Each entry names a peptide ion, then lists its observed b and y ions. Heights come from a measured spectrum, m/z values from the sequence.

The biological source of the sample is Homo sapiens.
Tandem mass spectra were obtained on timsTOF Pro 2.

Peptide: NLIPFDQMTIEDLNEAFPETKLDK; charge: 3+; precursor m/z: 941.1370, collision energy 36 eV
228.1343 261 b2
341.2183 887 b3
375.2238 40 y3
524.7873 344 y9^2
604.3665 217 y5
733.4091 83 y6
828.4250 101 b7
830.4618 105 y7
931.9727 51 y16^2
977.5302 101 y8
1048.5674 148 y9
1119.0358 83 y19^2
1177.6100 72 y10
1192.5699 185 y20^2
1224.0936 177 b21^2
1241.0963 999 y21^2
1291.6528 127 y11
1297.6383 76 y22^2
1302.6399 40 b11

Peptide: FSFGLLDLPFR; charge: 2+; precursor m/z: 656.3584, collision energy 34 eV
322.1874 228 y2
419.2401 683 y3
532.3242 999 y4
647.3511 473 y5
760.4352 806 y6
873.5193 403 y7
930.5407 666 y8
1077.6091 824 y9

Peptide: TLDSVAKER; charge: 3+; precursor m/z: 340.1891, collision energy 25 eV
304.1616 999 y2
432.2565 966 y3
503.2936 737 y4
602.3621 999 y5
689.3940 524 y6
804.4210 819 y7

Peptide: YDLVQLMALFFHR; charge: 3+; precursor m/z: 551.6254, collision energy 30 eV
392.1816 571 b3
491.2500 606 b4
606.3147 500 y4
619.3086 749 b5
719.3987 999 y5
790.4359 196 y6
1034.5604 178 y8

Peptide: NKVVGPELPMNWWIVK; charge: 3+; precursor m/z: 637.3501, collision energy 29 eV
537.2837 641 y8^2
724.3988 999 b7
731.4239 597 y5
837.4828 656 b8
845.4669 328 y6
976.5073 149 y7
1073.5601 507 y8

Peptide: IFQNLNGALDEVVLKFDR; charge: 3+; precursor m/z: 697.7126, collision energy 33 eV
261.1598 689 b2
437.2143 155 y3
560.8035 943 y9^2
565.3093 281 y4
617.3455 957 y10^2
678.3933 999 y5
681.3748 324 y12^2
738.3963 183 y13^2
858.4468 689 b8
989.5233 929 y17^2

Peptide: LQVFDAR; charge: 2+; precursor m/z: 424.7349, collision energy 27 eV
242.1499 239 b2
246.1561 578 y2
341.2183 91 b3
361.1830 99 y3
508.2514 611 y4
607.3198 999 y5
735.3784 314 y6

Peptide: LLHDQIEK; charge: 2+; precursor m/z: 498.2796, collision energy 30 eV
276.1554 444 y2
364.2343 394 b3
517.2980 343 y4
607.3198 757 b5
632.3250 999 y5
720.4039 404 b6
769.3839 101 y6
849.4465 252 b7
882.4680 434 y7